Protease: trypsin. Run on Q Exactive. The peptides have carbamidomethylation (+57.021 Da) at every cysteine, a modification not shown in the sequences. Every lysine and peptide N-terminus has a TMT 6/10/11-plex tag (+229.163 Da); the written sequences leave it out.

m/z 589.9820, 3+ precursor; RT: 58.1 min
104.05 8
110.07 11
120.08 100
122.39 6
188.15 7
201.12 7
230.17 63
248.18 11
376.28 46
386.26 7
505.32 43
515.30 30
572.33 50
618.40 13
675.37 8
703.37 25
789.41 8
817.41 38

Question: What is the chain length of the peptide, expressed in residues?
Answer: Length: 12 residues.

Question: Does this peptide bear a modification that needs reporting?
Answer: No reportable modification.

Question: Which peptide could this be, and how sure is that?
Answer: GVEGMNFADIEK
Conf.: 99%

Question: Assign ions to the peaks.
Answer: {"104.05": "immonium M", "120.08": "immonium F", "230.17": "tag ion", "376.28": "y1", "386.26": "b2", "505.32": "y2", "515.30": "b3", "572.33": "b4", "618.40": "y3", "675.37": "a5", "703.37": "b5", "789.41": "a6", "817.41": "b6"}

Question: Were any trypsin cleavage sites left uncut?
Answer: Missed sites: 0.

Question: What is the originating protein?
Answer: Dihydrolipoyllysine-residue succinyltransferase component of 2-oxoglutarate dehydrogenase complex, mitochondrial (dlst, Q7ZVL3), residues 339 to 350.

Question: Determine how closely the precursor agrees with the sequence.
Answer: theoretical_mz=589.9832; error=-2.1 ppm.

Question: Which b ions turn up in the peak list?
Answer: b2, b3, b4, b5 and b6.